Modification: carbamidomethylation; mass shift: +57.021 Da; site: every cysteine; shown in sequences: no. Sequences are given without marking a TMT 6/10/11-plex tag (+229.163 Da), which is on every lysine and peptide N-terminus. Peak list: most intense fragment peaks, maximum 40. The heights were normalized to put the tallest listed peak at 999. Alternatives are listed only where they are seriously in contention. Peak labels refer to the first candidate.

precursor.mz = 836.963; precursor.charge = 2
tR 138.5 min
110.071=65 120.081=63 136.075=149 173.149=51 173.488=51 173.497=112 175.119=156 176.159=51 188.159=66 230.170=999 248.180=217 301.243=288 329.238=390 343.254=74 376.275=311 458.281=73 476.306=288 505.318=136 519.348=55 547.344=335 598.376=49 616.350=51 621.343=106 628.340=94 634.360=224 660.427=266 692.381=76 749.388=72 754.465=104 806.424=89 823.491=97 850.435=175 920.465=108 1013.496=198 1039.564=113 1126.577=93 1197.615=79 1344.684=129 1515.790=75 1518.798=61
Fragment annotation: Imm-F at 120.081; Imm-Y at 136.075; intact tag at 230.170; a1 at 301.243; b1 at 329.238; y1 at 376.275; b2 at 476.306; y2 at 505.318; a3 at 519.348; b3 at 547.344; y3-H2O at 616.350; y3 at 634.360; b4 at 660.427; y4 at 749.388; b5 at 823.491; y5 at 850.435; y6 at 1013.496; b7 at 1039.564; y7 at 1126.577; y8 at 1197.615; y9 at 1344.684
Candidate: VFALYTDEEK, near certain
Modifications: only the fixed ones; Chemical formula: C72[13C]8H123N13[15N]2O23; Calculated monoisotopic mass: 1671.9125 Da; Share of listed intensity explained: 73%; Stretches of unproven order: none

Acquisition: Sampled organism(s): Sus scrofa domesticus. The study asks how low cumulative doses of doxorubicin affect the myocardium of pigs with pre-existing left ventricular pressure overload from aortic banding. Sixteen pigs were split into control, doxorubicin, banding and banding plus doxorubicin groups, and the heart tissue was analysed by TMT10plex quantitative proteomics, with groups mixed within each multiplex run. Conditions of this sample: strain: Large White; material: myocardial tissue. The peptides come from proteins digested with trypsin. Instrument: Orbitrap Fusion (fragmentation by HCD).